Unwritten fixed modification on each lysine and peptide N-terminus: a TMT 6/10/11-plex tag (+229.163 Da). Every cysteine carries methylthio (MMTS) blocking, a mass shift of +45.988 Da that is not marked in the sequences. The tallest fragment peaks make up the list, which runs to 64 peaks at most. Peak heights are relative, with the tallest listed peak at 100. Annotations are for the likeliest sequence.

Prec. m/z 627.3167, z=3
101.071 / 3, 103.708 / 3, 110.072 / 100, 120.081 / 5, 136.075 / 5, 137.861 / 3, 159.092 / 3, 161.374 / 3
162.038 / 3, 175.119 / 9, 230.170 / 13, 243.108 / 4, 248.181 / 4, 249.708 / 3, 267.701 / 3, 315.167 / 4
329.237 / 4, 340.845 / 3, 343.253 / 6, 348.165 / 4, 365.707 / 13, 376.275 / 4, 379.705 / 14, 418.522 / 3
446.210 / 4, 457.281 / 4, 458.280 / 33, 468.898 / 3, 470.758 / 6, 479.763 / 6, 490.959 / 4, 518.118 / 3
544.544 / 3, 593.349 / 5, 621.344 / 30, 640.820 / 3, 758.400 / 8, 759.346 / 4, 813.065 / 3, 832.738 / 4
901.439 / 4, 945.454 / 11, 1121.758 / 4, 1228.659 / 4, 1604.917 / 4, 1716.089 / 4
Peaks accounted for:
* 175.12 = y1 +R
* 343.25 = b1 +L
* 458.28 = b2 +D
* 621.34 = b3 +Y
* 758.40 = b4 +H
* 379.71 = b4^2+
* 479.76 = b6^2+ +IS
* 945.45 = y8-CH4SO
* 470.76 = b6-H2O^2+
* 593.35 = a3
* 243.11 = int. QN
* 315.17 = int. SVQ
* 101.07 = immonium Q
* 110.07 = immonium H
* 136.08 = immonium Y
* 230.17 = cleaved tag
Leading candidate: LDYHISVQNM[Oxidation]MQR
Reliability: low
Lower-ranked matches: LDYHISVQNMM[Oxidation]QR - low
Localization is not certain.
Measured neutral mass: 1878.928 Da

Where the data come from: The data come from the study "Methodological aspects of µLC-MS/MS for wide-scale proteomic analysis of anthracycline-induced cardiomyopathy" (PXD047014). This sample is of Oryctolagus cuniculus origin. LV myocardium lysed in SDC/urea, TCEP/MMTS, acetone precipitation, Lys-C/trypsin digestion, TMT 10-plex labelling and pooling, high-pH reversed-phase fractionation, microflow (HALO C18, 1 mm) or nanoflow LC on Q Exactive Plus, positive mode MS2. Peptides were produced with trypsin as the protease. Fragmented using HCD.